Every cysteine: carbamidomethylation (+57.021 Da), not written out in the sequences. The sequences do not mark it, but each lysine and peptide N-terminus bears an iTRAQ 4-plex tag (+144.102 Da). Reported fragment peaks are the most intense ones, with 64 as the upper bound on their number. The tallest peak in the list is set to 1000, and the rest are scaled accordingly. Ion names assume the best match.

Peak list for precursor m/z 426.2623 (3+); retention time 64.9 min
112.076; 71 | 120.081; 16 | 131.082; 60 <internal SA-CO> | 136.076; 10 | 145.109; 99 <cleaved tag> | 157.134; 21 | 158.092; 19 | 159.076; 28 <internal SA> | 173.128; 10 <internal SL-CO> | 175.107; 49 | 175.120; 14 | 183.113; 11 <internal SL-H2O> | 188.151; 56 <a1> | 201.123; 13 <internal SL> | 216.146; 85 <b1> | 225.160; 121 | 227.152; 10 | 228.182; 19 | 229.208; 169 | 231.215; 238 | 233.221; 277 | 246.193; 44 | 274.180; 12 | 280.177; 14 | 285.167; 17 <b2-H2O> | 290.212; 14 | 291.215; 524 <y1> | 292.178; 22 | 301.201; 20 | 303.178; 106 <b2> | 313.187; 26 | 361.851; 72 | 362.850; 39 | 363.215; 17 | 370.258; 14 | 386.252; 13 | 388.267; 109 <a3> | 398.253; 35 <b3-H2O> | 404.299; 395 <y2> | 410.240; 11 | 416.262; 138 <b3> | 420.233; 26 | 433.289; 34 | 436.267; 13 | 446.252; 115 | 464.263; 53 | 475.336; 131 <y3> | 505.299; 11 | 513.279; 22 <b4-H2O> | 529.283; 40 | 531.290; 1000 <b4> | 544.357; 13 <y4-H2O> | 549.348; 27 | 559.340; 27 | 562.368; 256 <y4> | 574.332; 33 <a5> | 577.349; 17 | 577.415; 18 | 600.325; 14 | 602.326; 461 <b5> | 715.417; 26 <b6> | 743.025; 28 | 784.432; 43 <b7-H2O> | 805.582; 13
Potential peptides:
* ASLDALSALK | 99%
Mods: only the fixed ones
Theoretical neutral mass: 1275.7642 Da
Precursor mass error: +0.7 ppm
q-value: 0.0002
Precursor neutral mass: 1275.765 Da

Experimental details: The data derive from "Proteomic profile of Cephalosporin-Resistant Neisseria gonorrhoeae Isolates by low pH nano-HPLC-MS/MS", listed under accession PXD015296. Derived from Neisseria gonorrhoeae. Digestion of the proteins employed trypsin. The experiment used Q Exactive as its mass spectrometer.